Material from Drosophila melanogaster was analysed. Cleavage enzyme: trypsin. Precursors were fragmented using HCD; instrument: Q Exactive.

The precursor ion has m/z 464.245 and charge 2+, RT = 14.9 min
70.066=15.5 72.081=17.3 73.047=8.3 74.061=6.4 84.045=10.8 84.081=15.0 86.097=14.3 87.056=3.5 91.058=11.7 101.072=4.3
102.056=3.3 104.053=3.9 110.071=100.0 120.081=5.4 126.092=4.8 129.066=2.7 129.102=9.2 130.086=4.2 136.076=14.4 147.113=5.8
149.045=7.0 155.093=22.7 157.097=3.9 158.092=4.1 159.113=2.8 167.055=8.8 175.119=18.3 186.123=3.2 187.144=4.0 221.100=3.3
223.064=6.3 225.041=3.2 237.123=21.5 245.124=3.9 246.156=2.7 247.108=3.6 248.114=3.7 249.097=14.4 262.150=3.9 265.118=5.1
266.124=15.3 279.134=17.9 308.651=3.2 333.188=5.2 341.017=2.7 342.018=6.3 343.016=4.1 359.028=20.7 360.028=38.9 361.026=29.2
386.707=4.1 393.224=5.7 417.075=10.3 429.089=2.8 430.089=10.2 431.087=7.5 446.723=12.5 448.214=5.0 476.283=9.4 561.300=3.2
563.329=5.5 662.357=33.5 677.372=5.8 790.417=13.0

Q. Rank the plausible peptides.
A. HQWTLSR, probability 0.99

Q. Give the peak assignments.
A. 110.07 (immonium H), 662.36 (y5), 175.12 (y1), 266.12 (b2), 249.10 (b2-NH3), 86.10 (immonium L/I), 790.42 (y6), 84.05 (immonium Q-NH3), 476.28 (y4), 74.06 (immonium T), 101.07 (immonium Q), 158.09 (y1-NH3), 386.71 (y6-H2O++), 245.12 (y2-NH3), 262.15 (y2), 248.11 (b2-H2O)

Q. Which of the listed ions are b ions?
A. b2.

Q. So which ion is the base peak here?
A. That's immonium H at m/z 110.071, in other words the immonium ion of histidine.

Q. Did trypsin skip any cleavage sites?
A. Missed cleavages: none.